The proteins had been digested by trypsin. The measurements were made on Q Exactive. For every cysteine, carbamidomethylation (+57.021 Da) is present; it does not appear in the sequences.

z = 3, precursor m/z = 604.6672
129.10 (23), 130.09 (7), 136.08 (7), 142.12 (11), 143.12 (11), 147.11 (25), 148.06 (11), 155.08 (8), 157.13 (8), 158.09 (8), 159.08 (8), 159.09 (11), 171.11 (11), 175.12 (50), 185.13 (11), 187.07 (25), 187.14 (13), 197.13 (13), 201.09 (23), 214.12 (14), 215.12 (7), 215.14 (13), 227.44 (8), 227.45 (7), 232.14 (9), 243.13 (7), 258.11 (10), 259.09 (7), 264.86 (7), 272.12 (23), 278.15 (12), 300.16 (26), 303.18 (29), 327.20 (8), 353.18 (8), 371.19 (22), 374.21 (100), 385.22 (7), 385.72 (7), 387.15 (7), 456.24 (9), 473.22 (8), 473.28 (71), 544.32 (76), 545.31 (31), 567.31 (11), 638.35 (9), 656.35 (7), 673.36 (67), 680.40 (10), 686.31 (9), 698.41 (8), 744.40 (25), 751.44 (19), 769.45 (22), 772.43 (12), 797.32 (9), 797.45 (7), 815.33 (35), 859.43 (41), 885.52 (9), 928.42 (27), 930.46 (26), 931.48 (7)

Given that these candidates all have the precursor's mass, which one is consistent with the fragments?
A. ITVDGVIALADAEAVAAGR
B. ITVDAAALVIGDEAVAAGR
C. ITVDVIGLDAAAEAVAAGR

Answer: A
b and y ions matched: 13 for A, 8 for B and 10 for C.

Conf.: 99%
Identified fragments:
y4 374.21
y6 544.32
y5 473.28
y7 673.36
y1 175.12
y9 859.43
y3 303.18
y10 930.46
LAD internal 300.16
y8 744.40
AD internal 187.07
AE internal 201.09
VDG internal 272.12
b8 769.45
VDGV internal 371.19
b8-H2O 751.44
b2-H2O 197.13
b2 215.14
a2 187.14
IA internal 185.13
AV internal 171.11
AV-CO internal 143.12
b6-H2O 567.31
ADA internal 258.11
b7-H2O 680.40
y2 232.14
AD-CO internal 159.08
b7 698.41
IA-CO internal 157.13
y1-NH3 158.09
ADAE internal 387.15
y2-NH3 215.12